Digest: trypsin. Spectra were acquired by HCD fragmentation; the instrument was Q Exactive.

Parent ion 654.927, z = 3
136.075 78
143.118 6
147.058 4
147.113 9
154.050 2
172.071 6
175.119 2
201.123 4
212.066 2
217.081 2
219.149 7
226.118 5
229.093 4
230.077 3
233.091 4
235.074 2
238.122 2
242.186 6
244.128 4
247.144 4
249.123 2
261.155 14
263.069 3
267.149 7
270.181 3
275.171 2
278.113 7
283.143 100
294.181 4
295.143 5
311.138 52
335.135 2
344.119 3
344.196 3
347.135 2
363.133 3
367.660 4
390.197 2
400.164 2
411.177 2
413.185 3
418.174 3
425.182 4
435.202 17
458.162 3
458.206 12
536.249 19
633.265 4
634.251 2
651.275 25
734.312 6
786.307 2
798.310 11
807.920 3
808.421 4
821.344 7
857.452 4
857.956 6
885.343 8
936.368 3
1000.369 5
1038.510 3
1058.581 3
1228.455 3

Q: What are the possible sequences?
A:
* YFFYNGGNDSM[+15.9949]DTC[+71.0371]NK | probable

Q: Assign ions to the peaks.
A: 136.075 is imm(Y), 147.113 is y1, 172.071 is int(NG), 217.081 is int(DT), 229.093 is int(NGG), 230.077 is int(ND), 235.074 is int(SM[+15.9949]), 244.128 is y2-NH3, 261.155 is y2, 263.069 is int(M[+15.9949]D), 267.149 is int(FF-CO), 278.113 is int(YN), 283.143 is a2, 295.143 is int(FF), 311.138 is b2, 335.135 is int(YNG), 344.119 is int(GGND), 418.174 is y3-NH3, 425.182 is int(FYN), 435.202 is y3, 458.206 is b3, 536.249 is y4, 633.265 is y5-H2O, 634.251 is y5-NH3, 651.275 is y5, 734.312 is y6-CH4SO, 798.310 is y6, 821.344 is y7-CH4SO, 885.343 is y7, 936.368 is y8-CH4SO, 1000.369 is y8, 1228.455 is y11

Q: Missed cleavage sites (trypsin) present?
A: None.